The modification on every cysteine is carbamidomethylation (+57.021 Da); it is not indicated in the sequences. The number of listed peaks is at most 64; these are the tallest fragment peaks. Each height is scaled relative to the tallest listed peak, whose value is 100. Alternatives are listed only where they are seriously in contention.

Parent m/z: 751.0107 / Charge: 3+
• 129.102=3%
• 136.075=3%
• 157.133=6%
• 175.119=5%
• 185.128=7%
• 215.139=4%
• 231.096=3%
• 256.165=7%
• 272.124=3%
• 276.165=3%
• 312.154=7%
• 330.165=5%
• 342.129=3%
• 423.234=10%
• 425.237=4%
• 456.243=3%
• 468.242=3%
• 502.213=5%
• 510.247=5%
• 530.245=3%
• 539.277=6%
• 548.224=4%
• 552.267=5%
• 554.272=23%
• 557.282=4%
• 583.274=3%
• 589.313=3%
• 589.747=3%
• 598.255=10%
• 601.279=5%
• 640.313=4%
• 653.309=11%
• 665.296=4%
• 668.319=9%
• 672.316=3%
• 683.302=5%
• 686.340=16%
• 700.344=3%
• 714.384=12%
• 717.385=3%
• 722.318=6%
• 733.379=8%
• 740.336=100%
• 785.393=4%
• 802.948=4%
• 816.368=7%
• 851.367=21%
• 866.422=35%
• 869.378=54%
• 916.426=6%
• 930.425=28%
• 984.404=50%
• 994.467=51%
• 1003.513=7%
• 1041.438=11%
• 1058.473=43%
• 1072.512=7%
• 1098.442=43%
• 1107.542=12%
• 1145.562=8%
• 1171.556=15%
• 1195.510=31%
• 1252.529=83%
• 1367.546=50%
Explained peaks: [(175.119, "y_1 +R"), (276.165, "y_2 +T"), (423.234, "y_3 +F"), (554.272, "y_4 +M"), (740.336, "y_6 +GE"), (869.378, "y_7 +E"), (984.404, "y_8 +D"), (1098.442, "y_9 +N"), (1195.510, "y_10 +P"), (598.255, "y_10²⁺"), (1252.529, "y_11 +G"), (1367.546, "y_12 +D"), (185.128, "b_2 +AL"), (256.165, "b_3 +A"), (456.243, "b_5 +AE"), (557.282, "b_6 +T"), (686.340, "b_7 +E"), (785.393, "b_8 +V"), (665.296, "y_5-H2O"), (722.318, "y_6-H2O"), (851.367, "y_7-H2O"), (589.747, "y_10-NH3²⁺"), (539.277, "b_6-H2O"), (668.319, "b_7-H2O"), (157.133, "a_2"), (231.096, "int ET"), (272.124, "int AAE"), (312.154, "int TEV-H2O"), (330.165, "int TEV")]
Best candidate: ALAAETEVVDGPNDEGEMFTR
Probability correct: 99%
Modified residues: none; Formula: C94H147N25O37S; Theoretical neutral mass: 2250.0110 Da; Bonds covered: 17 of 20; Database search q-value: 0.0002; From protein: Cytochrome c domain-containing protein (PPAR00522_LOCUS13016, A0A7S0V9L0); Observed mass: 2250.010 Da

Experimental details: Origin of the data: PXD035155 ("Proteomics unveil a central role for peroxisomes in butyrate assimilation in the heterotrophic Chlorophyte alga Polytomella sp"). The biological material was derived from Polytomella sp. SAG 198.80. Digestion protease: trypsin. Acquisition instrument: Q Exactive HF.